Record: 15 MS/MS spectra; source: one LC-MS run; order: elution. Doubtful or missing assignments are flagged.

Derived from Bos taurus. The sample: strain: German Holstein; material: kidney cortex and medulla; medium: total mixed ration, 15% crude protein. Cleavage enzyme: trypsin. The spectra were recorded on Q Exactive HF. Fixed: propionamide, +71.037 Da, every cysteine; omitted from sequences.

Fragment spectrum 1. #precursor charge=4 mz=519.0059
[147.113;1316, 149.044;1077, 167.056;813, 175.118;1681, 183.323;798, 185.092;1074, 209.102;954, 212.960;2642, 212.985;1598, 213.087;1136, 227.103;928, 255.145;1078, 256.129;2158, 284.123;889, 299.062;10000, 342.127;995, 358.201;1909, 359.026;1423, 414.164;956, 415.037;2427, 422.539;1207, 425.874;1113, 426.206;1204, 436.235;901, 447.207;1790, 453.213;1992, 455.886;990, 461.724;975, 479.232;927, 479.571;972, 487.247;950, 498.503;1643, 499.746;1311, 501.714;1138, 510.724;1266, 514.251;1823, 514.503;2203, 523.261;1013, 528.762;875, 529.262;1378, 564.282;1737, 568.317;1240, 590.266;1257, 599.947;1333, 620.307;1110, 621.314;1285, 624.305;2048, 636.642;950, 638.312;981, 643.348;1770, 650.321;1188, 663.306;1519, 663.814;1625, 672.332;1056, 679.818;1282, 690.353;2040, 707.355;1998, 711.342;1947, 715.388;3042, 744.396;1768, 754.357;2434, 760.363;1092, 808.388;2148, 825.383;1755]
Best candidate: FKRPGEPEDAHTGSGAIM[+15.9949]R isolated at M+1
Confidence: 80%
Other possibilities: something unlisted (prob. 20%)
Interpreted peaks: [(175.118, "y1"), (284.123, "int. PGE"), (358.201, "b6^2"), (453.213, "y13^3"), (455.886, "b12^3"), (499.746, "y10-H2O^2"), (514.251, "p-H2O^4"), (514.503, "p-NH3^4"), (528.762, "b9^2"), (529.262, "b9^2+i"), (564.282, "b10^2"), (624.305, "b11-NH3^2"), (650.321, "y6"), (707.355, "y7"), (715.388, "b6"), (808.388, "y8")]

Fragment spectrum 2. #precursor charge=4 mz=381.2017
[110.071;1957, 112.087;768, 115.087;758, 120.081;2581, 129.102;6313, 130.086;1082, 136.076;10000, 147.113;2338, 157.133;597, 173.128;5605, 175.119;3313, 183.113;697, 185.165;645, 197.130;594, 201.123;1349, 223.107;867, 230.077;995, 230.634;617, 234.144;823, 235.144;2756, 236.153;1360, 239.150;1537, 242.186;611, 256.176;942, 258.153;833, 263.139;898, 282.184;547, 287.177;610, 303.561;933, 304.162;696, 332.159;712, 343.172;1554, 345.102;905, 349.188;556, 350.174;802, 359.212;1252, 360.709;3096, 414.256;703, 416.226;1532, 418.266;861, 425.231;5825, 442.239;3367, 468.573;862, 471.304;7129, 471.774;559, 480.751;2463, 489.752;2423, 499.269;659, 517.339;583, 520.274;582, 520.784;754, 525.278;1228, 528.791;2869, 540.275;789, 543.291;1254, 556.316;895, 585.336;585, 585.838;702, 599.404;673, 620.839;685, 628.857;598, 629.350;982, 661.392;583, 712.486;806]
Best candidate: VRADTEEFIRER isolated at M+1
Confidence: 99%
Matched intensity: 35%
Interpreted peaks: [(112.087, "Imm-R-NH3"), (120.081, "b2-NH3^2"), (175.119, "y1"), (230.634, "y3^2"), (239.150, "b2-NH3"), (256.176, "b2"), (263.139, "b5-H2O^2"), (287.177, "y4^2"), (304.162, "y2"), (343.172, "int. RAD"), (360.709, "y5^2"), (416.226, "y6-H2O^2"), (425.231, "y6^2"), (442.239, "b4"), (480.751, "y7-H2O^2"), (489.752, "y7^2"), (525.278, "b5-H2O"), (540.275, "y8^2"), (543.291, "b5"), (556.316, "y4-NH3")]

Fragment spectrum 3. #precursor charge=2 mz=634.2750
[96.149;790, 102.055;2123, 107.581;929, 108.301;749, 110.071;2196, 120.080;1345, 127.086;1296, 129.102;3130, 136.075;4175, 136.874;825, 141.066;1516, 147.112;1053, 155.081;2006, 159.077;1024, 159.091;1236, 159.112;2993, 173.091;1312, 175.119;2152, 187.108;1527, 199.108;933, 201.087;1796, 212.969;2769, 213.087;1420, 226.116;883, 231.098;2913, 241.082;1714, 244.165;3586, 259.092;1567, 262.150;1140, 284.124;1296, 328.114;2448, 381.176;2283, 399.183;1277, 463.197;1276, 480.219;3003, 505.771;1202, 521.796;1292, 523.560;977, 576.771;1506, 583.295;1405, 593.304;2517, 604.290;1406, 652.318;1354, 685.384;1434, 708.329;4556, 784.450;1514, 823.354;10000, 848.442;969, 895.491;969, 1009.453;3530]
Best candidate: EESVDDIW[+31.9898]SR
Confidence: 90%
Matched intensity: 46%
Organism: Bos taurus
Interpreted peaks: [(102.055, "a1"), (159.091, "Imm-W"), (159.112, "int. SV-CO"), (175.119, "y1"), (187.108, "int. SV"), (231.098, "a2"), (241.082, "b2-H2O"), (259.092, "b2"), (262.150, "y2"), (328.114, "b3-H2O"), (463.197, "y3-NH3"), (480.219, "y3"), (593.304, "y4"), (708.329, "y5"), (823.354, "y6"), (1009.453, "y8")]

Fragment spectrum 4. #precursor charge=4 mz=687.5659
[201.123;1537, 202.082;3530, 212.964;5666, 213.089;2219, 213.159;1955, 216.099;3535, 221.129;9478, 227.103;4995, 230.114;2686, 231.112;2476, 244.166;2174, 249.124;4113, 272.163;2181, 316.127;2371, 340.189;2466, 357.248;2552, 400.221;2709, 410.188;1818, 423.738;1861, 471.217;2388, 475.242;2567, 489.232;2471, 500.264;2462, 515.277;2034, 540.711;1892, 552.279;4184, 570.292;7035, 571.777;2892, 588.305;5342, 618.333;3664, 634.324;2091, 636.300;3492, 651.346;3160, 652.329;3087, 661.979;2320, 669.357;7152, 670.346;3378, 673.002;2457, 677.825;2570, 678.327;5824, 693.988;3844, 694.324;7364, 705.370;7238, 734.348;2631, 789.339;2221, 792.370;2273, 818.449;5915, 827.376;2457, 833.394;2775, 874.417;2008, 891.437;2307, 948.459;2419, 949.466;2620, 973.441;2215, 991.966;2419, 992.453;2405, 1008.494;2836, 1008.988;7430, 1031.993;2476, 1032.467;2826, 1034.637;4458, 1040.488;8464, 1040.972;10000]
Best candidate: FTNSNTPSSFNHM[+15.9949]DSDKLSGLWSR isolated at M+3
Confidence: 75%
Other possibilities: FTNSNTPSSFN[+0.9840]HM[+15.9949]DSDKLSGLWSR isolated at M+2 (prob. 5%); something unlisted (prob. 20%)
The extra dalton could be deamidation or an isotope peak.
Interpreted peaks for the first candidate: [(221.129, "a2"), (231.112, "b2-H2O"), (249.124, "b2"), (316.127, "int. NSN"), (618.333, "y5"), (693.988, "y18^3"), (694.324, "y18^3+i"), (705.370, "y6"), (818.449, "y7"), (991.966, "y17^2"), (1040.488, "y18^2")]

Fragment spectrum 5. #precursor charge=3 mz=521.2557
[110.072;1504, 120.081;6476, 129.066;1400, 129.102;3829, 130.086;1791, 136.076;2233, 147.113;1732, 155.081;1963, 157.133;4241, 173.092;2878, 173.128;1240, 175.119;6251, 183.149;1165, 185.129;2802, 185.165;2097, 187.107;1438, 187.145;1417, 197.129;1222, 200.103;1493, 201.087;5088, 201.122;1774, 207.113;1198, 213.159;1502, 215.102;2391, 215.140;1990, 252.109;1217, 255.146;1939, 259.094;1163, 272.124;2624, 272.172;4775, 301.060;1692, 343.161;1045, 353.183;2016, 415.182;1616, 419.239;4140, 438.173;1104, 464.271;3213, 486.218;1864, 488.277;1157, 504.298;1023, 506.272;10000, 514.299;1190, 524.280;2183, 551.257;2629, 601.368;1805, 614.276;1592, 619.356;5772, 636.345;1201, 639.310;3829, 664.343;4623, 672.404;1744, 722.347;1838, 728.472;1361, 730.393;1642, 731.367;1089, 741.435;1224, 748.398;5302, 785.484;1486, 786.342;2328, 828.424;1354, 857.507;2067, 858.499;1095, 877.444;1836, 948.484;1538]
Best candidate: AEAE[+14.0157]AQAEELSFPR
Confidence: 85%
Other possibilities: something unlisted (prob. 15%)
Matched intensity: 50%
Organism: Bos taurus
Interpreted peaks: [(120.081, "Imm-F"), (173.092, "a2"), (173.128, "int. LS-CO"), (175.119, "y1"), (187.107, "int. AE[+14.0157]-CO"), (200.103, "int. AQ"), (201.087, "b2"), (201.122, "int. LS"), (215.102, "int. AE[+14.0157]"), (255.146, "y2-NH3"), (259.094, "int. EE"), (272.124, "b3"), (272.172, "y2"), (343.161, "int. E[+14.0157]AQ"), (415.182, "b4"), (419.239, "y3"), (486.218, "b5"), (506.272, "y4"), (614.276, "b6"), (619.356, "y5"), (730.393, "y6-H2O"), (731.367, "y6-NH3"), (748.398, "y6"), (877.444, "y7"), (948.484, "y8")]

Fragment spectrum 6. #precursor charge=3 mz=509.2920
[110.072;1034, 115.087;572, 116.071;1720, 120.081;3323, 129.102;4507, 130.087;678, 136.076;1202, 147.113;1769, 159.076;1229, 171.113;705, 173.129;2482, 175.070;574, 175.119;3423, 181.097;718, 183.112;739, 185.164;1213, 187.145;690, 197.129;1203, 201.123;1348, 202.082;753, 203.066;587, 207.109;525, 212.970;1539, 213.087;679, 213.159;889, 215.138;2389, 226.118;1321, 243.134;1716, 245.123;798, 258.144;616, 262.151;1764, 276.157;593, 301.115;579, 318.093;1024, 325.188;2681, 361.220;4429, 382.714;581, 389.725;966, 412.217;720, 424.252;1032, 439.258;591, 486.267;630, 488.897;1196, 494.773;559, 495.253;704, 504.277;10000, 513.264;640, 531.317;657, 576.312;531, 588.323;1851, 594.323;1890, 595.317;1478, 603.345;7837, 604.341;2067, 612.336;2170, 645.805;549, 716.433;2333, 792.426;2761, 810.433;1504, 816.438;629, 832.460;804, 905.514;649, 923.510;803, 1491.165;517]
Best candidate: VPQVSTPTLVE[+14.0157]VSR
Confidence: 90%
Matched intensity: 58%
Interpreted peaks: [(175.119, "y1"), (185.164, "int. LV-CO"), (187.145, "int. TL-CO"), (197.129, "b2"), (213.159, "int. LV"), (215.138, "int. TL"), (226.118, "int. PQ"), (243.134, "int. VE[+14.0157]"), (245.123, "y2-NH3"), (262.151, "y2"), (325.188, "b3"), (361.220, "y3"), (412.217, "int. PQVS"), (424.252, "b4"), (486.267, "y4-H2O"), (504.277, "y4"), (513.264, "int. PQVST"), (594.323, "b6-H2O"), (595.317, "b6-NH3"), (603.345, "y5"), (612.336, "b6"), (716.433, "y6"), (792.426, "b8-H2O"), (810.433, "b8"), (905.514, "b9-H2O"), (923.510, "b9")]

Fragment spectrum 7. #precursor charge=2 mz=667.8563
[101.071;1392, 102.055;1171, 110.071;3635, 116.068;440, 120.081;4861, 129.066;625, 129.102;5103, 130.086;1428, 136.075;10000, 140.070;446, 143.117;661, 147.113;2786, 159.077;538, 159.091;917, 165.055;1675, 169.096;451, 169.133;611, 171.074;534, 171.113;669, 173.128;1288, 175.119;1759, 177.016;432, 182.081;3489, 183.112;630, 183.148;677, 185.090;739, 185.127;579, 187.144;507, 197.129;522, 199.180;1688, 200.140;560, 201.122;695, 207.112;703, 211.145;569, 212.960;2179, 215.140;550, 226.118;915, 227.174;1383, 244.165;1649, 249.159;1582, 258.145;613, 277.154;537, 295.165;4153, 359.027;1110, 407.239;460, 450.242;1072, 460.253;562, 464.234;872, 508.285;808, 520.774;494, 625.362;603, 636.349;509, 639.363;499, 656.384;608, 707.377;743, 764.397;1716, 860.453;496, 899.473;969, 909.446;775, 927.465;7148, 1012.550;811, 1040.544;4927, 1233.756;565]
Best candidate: GLVHTQAGYLLY
Confidence: 99%
Matched intensity: 53%
Interpreted peaks: [(101.071, "Imm-Q"), (110.071, "Imm-H"), (129.066, "int. AG"), (136.075, "Imm-Y"), (143.117, "a2"), (171.113, "b2"), (182.081, "y1"), (199.180, "int. LL-CO"), (227.174, "int. LL"), (277.154, "y2-H2O"), (295.165, "y2"), (407.239, "b4"), (464.234, "b9^2"), (508.285, "b5"), (520.774, "b10^2"), (636.349, "b6"), (707.377, "b7"), (764.397, "b8"), (899.473, "a9"), (909.446, "b9-H2O"), (927.465, "b9"), (1012.550, "a10"), (1040.544, "b10")]

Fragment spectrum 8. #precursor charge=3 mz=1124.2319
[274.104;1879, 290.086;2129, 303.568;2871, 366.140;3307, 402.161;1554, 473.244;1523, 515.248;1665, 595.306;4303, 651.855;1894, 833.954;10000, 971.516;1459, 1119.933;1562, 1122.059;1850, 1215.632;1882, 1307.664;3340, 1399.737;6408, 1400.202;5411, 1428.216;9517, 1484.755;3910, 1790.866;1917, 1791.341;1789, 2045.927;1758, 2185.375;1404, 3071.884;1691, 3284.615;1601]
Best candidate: TGDQLGPSPSSTSSSSQVPPGLLPFSGASASRPGR isolated at M+1
Confidence: 90%
Matched intensity: 54%
Organism: Bos taurus
Interpreted peaks: [(274.104, "b3"), (402.161, "b4"), (473.244, "y10^2"), (515.248, "b5"), (595.306, "y12^2"), (651.855, "y13^2"), (833.954, "y17^2"), (1215.632, "y25^2"), (1307.664, "y27^2"), (1428.216, "y30^2"), (1484.755, "y31^2")]

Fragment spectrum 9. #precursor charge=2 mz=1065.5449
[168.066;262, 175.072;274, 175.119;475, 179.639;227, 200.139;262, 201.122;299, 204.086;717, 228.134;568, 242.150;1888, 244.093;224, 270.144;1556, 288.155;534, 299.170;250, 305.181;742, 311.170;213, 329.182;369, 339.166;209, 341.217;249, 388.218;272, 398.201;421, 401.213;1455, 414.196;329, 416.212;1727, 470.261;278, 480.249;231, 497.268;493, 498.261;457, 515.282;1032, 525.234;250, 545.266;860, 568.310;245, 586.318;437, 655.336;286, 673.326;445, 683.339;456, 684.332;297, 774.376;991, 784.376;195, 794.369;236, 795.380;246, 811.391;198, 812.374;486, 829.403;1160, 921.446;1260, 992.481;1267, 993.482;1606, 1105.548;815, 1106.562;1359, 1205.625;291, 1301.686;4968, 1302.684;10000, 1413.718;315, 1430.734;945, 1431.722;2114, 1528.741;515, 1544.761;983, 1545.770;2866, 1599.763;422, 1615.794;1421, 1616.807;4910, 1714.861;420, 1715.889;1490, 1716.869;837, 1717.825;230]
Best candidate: SSLQVANEPVLAFTQGSPER
Confidence: 99%
Matched intensity: 50%
Organism: Bos taurus
Interpreted peaks: [(175.072, "b2"), (175.119, "y1"), (200.139, "int. QV-CO"), (201.122, "int. SL"), (228.134, "int. QV"), (242.150, "int. LQ"), (244.093, "int. NE"), (270.144, "b3-H2O"), (288.155, "b3"), (299.170, "int. QVA"), (311.170, "int. SLQ-H2O"), (329.182, "int. SLQ"), (341.217, "int. LQV"), (388.218, "a4"), (398.201, "b4-H2O"), (401.213, "y3"), (414.196, "int. VANE"), (416.212, "b4"), (497.268, "b5-H2O"), (498.261, "b5-NH3"), (515.282, "b5"), (545.266, "y5"), (568.310, "b6-H2O"), (586.318, "b6"), (673.326, "y6"), (683.339, "b7-NH3"), (774.376, "y7"), (811.391, "b8-H2O"), (812.374, "b8-NH3"), (829.403, "b8"), (921.446, "y8"), (992.481, "y9"), (1105.548, "y10"), (1301.686, "y12"), (1413.718, "y13-NH3"), (1430.734, "y13"), (1544.761, "y14"), (1615.794, "y15"), (1714.861, "y16")]

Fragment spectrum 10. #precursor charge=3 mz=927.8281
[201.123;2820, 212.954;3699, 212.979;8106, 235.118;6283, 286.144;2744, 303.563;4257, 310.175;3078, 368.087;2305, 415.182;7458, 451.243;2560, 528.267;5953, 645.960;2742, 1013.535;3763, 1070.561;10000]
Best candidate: LDGEIIPHFPANQEVLNKVEVQYK isolated at M+1
Confidence: 60%
Other possibilities: something unlisted (prob. 40%)
Interpreted peaks: [(201.123, "a2"), (235.118, "int. PH"), (286.144, "b3"), (310.175, "y2"), (415.182, "b4"), (528.267, "b5"), (1013.535, "y17-NH3^2"), (1070.561, "y18^2")]

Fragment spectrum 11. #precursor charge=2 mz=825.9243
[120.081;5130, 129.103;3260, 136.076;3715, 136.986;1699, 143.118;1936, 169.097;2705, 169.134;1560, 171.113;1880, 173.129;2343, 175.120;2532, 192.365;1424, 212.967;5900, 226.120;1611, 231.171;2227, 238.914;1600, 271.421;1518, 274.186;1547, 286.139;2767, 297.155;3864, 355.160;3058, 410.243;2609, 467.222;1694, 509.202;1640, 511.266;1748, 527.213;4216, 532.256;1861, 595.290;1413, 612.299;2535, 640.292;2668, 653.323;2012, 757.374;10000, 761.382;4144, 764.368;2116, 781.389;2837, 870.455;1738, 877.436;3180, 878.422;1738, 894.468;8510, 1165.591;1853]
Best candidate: QAGLDPAQLPAGEN[+0.9840]GIV
Confidence: 75%
Other possibilities: something unlisted (prob. 25%)
Interpreted peaks: [(226.120, "int. PAG"), (231.171, "y2"), (286.139, "int. GLD"), (297.155, "int. PAQ"), (355.160, "int. PAGE"), (410.243, "int. PAQL"), (467.222, "b5-H2O"), (527.213, "int. PAGEN[+0.9840]G"), (532.256, "y5"), (653.323, "b7"), (757.374, "y8"), (764.368, "b8-NH3"), (781.389, "b8"), (870.455, "y9"), (877.436, "b9-NH3"), (894.468, "b9")]

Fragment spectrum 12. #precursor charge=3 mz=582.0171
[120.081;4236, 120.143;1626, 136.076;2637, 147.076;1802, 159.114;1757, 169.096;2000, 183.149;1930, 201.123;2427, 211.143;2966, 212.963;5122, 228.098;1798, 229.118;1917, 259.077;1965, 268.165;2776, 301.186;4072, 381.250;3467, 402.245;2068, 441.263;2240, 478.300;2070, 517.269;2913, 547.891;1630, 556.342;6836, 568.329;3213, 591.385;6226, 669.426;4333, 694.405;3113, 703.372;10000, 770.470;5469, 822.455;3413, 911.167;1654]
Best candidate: LPAVPLPSAQTLALAGPK
Confidence: 90%
Matched intensity: 46%
Organism: Bos taurus
Interpreted peaks: [(169.096, "int. PA"), (183.149, "a2"), (211.143, "b2"), (268.165, "int. PAV"), (301.186, "y3"), (381.250, "b4"), (478.300, "b5"), (556.342, "y6"), (568.329, "y12-H2O^2"), (591.385, "b6"), (669.426, "y7"), (770.470, "y8")]

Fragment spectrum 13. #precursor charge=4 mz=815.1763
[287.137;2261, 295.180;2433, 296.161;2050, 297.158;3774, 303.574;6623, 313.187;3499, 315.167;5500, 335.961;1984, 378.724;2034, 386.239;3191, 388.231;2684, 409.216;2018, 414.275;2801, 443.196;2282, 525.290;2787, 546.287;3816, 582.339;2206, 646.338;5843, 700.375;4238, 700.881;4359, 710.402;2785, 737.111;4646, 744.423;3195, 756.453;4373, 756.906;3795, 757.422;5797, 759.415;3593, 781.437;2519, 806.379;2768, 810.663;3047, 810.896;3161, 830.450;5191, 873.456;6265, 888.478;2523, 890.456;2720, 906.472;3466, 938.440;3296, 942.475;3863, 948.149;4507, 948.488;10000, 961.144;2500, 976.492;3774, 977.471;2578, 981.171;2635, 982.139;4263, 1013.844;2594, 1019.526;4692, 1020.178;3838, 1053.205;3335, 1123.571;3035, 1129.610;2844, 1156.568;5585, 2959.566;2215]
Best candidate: VTNVGDGTTHSTALELFLYLNEVAGKHGVGR isolated at M+2
Confidence: 90%
Matched intensity: 29%
Organism: Bos taurus
Interpreted peaks: [(297.158, "b3-H2O"), (315.167, "b3"), (388.231, "y4"), (525.290, "y5"), (700.375, "y13^2"), (700.881, "y13^2+i"), (710.402, "y7"), (756.906, "y14^2"), (781.437, "y8"), (830.450, "y15^2"), (948.149, "y27^3"), (948.488, "y27^3+i"), (981.171, "y28^3")]

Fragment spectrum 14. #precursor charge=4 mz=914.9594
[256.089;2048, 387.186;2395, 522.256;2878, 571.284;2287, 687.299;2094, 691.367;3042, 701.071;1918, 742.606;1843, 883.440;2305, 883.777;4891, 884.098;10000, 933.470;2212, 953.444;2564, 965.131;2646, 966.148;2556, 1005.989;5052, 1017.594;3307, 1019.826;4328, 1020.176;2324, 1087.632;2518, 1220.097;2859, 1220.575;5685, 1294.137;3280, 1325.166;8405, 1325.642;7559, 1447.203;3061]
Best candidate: VILGTDYPFPLGELEPGKLIESM[+15.9949]GEFDAETKDK isolated at M+2
Confidence: 60%
Other possibilities: something unlisted (prob. 40%)
Interpreted peaks: [(387.186, "int. LGTD"), (687.299, "y12^2"), (691.367, "y6"), (883.777, "y24^3"), (953.444, "y8"), (965.131, "y26^3"), (1005.989, "y18^2"), (1220.097, "y22^2"), (1325.166, "y24^2"), (1447.203, "y26^2")]

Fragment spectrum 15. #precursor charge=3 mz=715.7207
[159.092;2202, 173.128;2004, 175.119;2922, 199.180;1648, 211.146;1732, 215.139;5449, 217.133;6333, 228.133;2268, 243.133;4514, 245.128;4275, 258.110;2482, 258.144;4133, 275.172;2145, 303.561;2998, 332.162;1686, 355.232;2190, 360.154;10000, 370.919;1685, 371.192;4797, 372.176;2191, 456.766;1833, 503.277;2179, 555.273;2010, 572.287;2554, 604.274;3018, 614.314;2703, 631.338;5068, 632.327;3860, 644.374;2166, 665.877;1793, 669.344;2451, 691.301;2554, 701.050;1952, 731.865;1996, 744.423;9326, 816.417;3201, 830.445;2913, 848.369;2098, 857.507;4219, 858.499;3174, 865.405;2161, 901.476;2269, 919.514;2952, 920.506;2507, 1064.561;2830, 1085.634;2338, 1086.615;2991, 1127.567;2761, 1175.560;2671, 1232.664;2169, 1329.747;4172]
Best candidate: IEQ[+0.9840]LSPFPFDLLLQEVQK
Confidence: 90%
Matched intensity: 52%
Interpreted peaks: [(215.139, "a2"), (243.133, "b2"), (258.144, "y2-NH3"), (275.172, "y2"), (332.162, "int. SPF"), (355.232, "int. LLQ"), (360.154, "int. PFD"), (371.192, "int. LQE"), (372.176, "b3"), (503.277, "y4"), (555.273, "b5-NH3"), (572.287, "b5"), (604.274, "int. PFPFD"), (614.314, "y5-NH3"), (631.338, "y5"), (669.344, "b6"), (744.423, "y6"), (816.417, "b7"), (857.507, "y7"), (1085.634, "y9"), (1175.560, "b10"), (1329.747, "y11")]